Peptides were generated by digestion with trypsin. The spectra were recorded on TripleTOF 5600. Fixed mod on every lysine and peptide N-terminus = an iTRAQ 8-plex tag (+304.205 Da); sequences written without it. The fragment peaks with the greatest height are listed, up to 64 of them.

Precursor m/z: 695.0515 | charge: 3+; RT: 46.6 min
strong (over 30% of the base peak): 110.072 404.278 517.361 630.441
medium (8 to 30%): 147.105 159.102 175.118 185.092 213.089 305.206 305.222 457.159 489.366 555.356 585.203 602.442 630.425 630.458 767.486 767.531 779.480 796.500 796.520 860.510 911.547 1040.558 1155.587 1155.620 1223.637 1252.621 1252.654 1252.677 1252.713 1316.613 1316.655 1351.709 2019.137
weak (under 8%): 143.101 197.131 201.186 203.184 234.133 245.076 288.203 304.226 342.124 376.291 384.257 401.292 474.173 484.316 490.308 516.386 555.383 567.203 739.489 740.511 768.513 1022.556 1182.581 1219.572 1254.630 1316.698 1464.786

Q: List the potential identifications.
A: VLLHPDEDQLAM(ox)LIR
Confidence in the match: 99%

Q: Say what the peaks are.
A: {"110.07": "imm(H)", "175.12": "y1", "185.09": "int. PD-CO", "213.09": "int. PD", "245.08": "int. DE", "288.20": "y2", "305.21": "intact tag", "342.12": "int. PDE", "376.29": "a1", "384.26": "b4²⁺", "401.29": "y3", "404.28": "b1", "457.16": "int. PDED", "484.32": "y4-CH4SO", "489.37": "a2", "490.31": "b6²⁺", "517.36": "b2", "555.36": "y5-CH4SO", "602.44": "a3", "630.44": "b3", "767.49": "b4", "796.50": "y7-CH4SO", "860.51": "y7", "1040.56": "y9-CH4SO", "1155.59": "y10-CH4SO", "1219.57": "y10", "1223.64": "b8", "1252.65": "y11-CH4SO", "1316.66": "y11", "1351.71": "b9", "1464.79": "b10"}

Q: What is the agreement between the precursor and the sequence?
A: The mass error is -5.9 ppm, as the calculated m/z is 695.0556.

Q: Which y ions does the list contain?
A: y1, y2, y3, y7, y10 and y11.

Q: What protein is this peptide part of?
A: CBS domain-containing protein (TEU_04775, A0A097QT94), residues 53 to 67.

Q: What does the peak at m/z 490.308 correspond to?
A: m/z 490.308 is due to b6²⁺, that is, the first 6 residues (VLLHPD), charge 2+.